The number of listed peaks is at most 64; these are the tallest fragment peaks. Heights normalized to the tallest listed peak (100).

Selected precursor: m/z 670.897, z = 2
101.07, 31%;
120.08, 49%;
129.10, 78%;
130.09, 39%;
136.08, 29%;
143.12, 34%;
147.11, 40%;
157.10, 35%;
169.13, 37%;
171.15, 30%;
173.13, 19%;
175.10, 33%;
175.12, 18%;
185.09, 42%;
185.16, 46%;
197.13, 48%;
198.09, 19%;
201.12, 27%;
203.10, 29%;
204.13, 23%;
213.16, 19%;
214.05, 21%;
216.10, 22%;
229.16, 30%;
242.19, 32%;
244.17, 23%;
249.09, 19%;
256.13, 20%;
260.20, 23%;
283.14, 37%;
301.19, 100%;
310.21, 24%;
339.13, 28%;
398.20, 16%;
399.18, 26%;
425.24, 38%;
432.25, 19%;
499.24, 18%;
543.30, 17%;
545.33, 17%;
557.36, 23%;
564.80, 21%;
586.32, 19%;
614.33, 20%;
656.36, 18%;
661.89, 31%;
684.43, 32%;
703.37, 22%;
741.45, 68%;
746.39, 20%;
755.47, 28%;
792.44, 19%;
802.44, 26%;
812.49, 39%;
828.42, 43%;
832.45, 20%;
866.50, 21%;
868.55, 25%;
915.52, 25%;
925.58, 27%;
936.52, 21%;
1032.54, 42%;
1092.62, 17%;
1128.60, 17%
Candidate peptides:
1) QSTVLAPVID[Carbamidomethyl]LK, probability 90%
Modifications: carbamidomethylation on D10
Calculated monoisotopic mass: 1339.7711 Da
Matched intensity: 29%
Bond coverage: 8 of 11
Protein: Splicing factor 45 (RBM17, Q96I25)
Location: 47-58
Organism: Homo sapiens
Neutral mass: 1339.779 Da
Explained peaks:
147.11  y1 +K
260.20  y2 +L
432.25  y3 +D[Carbamidomethyl]
545.33  y4 +I
741.45  y6 +PV
812.49  y7 +A
925.58  y8 +L
216.10  b2 +QS
129.10  y1-H2O
130.09  y1-NH3
242.19  y2-H2O
198.09  b2-H2O
398.20  b4-H2O
399.18  b4-NH3
101.07  a1
661.89  precursor-H2O++
310.21  int. PVI

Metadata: The specimen is from Homo sapiens. The sample: treatment: bait: biotinylated LINC00955 RNA probe. The digest was prepared with trypsin. The spectra come from Q Exactive HF, and fragmentation was by HCD.